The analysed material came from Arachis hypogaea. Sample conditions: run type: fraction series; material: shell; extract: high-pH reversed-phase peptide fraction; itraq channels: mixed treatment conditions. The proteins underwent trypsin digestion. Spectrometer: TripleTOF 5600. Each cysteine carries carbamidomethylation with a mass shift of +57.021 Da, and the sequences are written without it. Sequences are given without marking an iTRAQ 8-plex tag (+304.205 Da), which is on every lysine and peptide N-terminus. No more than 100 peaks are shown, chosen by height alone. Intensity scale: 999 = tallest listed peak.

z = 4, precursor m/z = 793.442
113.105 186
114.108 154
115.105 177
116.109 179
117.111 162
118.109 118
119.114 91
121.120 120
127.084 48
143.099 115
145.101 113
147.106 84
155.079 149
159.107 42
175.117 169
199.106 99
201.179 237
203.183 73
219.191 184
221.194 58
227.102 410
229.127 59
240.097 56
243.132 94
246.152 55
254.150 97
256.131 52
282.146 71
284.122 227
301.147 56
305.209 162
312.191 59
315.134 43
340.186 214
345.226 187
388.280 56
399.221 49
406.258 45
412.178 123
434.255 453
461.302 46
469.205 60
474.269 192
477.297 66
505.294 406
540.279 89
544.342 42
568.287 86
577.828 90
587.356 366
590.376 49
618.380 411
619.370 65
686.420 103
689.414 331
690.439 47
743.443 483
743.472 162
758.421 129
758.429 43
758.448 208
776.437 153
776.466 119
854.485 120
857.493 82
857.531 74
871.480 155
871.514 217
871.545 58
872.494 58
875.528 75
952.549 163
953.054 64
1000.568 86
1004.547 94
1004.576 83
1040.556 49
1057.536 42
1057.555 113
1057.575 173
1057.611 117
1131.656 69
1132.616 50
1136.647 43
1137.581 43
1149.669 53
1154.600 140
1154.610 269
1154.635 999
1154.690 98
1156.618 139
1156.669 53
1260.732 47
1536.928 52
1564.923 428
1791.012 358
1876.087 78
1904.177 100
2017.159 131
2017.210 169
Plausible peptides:
* EALASVEQKPEIIPGEQGVIEVAR - 0.99
Modifications: only the fixed ones; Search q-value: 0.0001; Species: Arachis hypogaea; Measured neutral mass: 3169.739 Da; Stretches of unproven order: P10-E11, G15-E16
Fragment ions:
743.443	y7+
434.255	b1+
1564.923	b9+
618.380	b3+
227.102	int PE
505.294	b2+
587.356	y5+
1791.012	b11+
689.414	b4+
1154.610	y11+
284.122	int PGE
871.514	y8+
340.186	int PEI
474.269	y4+
345.226	y3+
113.105	reporter ion
116.109	reporter ion
115.105	reporter ion
175.117	y1+
952.549	b12++
117.111	reporter ion
114.108	reporter ion
776.437	b5+
2017.159	b13+
121.120	reporter ion
854.485	y8-NH3+
118.109	reporter ion
1057.611	b14++
1057.555	y10+
686.420	y6+
199.106	int PE-CO
243.132	int EI
1004.547	b7+
119.114	reporter ion
1000.568	b13-NH3++
857.493	b6-H2O+
875.528	b6+
477.297	a2+
953.054	b12++ M+1
469.205	int PGEQG
229.127	y2-NH3+
246.152	y2+
1536.928	a9+
1132.616	b8+
590.376	a3+
399.221	int GVIE
1040.556	y10-NH3+
406.258	a1+
758.429	b5-H2O+
1137.581	y11-NH3+